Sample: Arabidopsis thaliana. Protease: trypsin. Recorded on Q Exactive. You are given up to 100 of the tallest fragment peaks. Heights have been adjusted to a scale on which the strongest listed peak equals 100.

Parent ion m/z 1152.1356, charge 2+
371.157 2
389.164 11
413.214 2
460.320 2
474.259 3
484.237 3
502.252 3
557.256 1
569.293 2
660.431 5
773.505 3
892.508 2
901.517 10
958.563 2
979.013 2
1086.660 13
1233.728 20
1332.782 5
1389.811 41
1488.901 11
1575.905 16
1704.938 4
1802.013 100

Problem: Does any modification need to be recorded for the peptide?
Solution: No, there is none to report.

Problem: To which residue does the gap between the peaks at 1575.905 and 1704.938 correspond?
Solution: The spacing of 129.033 matches glutamate (E), whose residue mass is 129.043.

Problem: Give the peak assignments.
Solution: 371.16 (b(4)-H2O); 389.16 (b(4)); 460.32 (y(4)); 474.26 (a(5)); 484.24 (b(5)-H2O); 502.25 (b(5)); 569.29 (int(PESVGV)); 660.43 (y(6)); 773.51 (y(7)); 892.51 (y(17)-H2O(2+)); 901.52 (y(17)(2+)); 1086.66 (y(10)); 1233.73 (y(11)); 1332.78 (y(12)); 1389.81 (y(13)); 1488.90 (y(14)); 1575.91 (y(15)); 1704.94 (y(16)); 1802.01 (y(17))

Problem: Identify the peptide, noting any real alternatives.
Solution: {"SSVDLPESVGVFGQQISLSLLK": 0.99}

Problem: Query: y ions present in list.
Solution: y4, y6, y7, y10, y11, y12, y13, y14, y15, y16 and y17.

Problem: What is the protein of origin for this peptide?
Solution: Probable plastid-lipid-associated protein 3, chloroplastic (PAP3, O82291), residues 288 to 309.

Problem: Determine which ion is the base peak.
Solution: The signal at m/z 1802.013 corresponds to y(17), namely the last 17 residues (PESVGVFGQQISLSLLK), charge 1+.